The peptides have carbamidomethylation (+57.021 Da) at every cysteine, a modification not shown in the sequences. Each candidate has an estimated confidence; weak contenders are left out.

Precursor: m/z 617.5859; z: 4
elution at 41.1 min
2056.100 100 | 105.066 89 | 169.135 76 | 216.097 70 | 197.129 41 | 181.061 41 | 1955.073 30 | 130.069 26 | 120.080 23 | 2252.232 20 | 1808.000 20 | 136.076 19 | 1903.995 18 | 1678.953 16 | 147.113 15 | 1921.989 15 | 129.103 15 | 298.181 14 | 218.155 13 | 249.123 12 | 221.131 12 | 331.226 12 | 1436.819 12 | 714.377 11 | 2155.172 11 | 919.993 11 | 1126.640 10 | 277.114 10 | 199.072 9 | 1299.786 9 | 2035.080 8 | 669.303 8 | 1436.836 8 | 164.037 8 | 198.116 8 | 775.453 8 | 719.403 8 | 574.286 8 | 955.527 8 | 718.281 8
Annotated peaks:
y18: 2056.100
internal PV-CO: 169.135
b2: 216.097
internal PV: 197.129
y17: 1955.073
imm(F): 120.080
y20: 2252.232
y16: 1808.000
y15: 1678.953
y1: 147.113
y1-H2O: 129.103
internal TF: 249.123
internal TF-CO: 221.131
y13: 1436.819
y19: 2155.172
y20(2+): 1126.640
b2-NH3: 199.072
y12: 1299.786
y14(2+): 775.453
internal PVTFE: 574.286
Assignment: SQPVTFEELHVLLRAEESALAK [0.90]
Modified residues: none | Formula: C110H179N29O35 | Theoretical neutral mass: 2466.3118 Da | Intensity explained: 60% | Bonds covered: 10 of 21 | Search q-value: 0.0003 | Organism: Cucumis melo

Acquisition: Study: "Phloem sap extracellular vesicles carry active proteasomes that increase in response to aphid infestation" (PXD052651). Species sampled: Cucumis melo var. momordica. Conditions of this sample: material: phloem sap extracellular vesicles. The enzyme used for digestion was trypsin. Data acquired on TripleTOF 5600.